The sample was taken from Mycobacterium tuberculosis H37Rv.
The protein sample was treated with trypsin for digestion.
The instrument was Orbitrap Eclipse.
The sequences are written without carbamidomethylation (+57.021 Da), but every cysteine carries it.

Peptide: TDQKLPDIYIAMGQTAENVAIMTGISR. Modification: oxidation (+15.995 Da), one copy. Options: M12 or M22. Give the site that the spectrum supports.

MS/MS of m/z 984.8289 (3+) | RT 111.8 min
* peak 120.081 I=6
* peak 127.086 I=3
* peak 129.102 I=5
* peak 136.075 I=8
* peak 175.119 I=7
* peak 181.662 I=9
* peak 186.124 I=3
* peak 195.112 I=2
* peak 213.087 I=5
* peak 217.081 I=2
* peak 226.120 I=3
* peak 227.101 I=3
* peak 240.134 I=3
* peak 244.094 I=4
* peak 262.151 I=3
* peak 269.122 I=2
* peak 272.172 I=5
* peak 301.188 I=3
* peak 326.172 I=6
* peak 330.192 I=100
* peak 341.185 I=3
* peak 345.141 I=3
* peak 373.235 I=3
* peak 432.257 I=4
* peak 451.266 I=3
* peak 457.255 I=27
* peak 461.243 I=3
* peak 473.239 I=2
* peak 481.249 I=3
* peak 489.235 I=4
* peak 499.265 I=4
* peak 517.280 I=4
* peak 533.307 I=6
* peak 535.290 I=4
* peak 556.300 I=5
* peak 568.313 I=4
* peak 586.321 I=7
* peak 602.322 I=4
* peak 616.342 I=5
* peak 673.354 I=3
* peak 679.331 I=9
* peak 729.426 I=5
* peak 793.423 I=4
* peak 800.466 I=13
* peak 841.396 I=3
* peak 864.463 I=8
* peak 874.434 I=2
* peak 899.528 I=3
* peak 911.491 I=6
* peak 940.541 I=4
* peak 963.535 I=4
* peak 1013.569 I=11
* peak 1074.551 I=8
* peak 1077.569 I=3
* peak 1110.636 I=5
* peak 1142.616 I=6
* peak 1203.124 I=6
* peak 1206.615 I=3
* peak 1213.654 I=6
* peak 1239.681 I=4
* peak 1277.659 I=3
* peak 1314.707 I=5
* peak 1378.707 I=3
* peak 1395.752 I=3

The modification resides on M22; written in full, TDQKLPDIYIAMGQTAENVAIM(ox)TGISR. The evidence from y7 at 793.423, y8 at 864.463 and y9 at 963.535 fits M22 and not M12.

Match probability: 0.99
Labelled peaks: 136.08: imm(Y), 175.12: y1, 217.08: b2, 262.15: y2, 326.17: int(LPD), 345.14: b3, 432.26: y4, 473.24: b4, 489.24: int(PDIY), 533.31: y5, 568.31: b5-H2O, 586.32: b5, 602.32: int(PDIYI), 616.34: y6-CH4SO, 673.35: int(PDIYIA), 729.43: y7-CH4SO, 793.42: y7, 800.47: y8-CH4SO, 864.46: y8, 874.43: y17-H2O++, 899.53: y9-CH4SO, 911.49: b8, 963.54: y9, 1074.55: b9, 1077.57: y10, 1142.62: y11-CH4SO, 1206.62: y11, 1213.65: y12-CH4SO, 1277.66: y12, 1314.71: y13-CH4SO, 1378.71: y13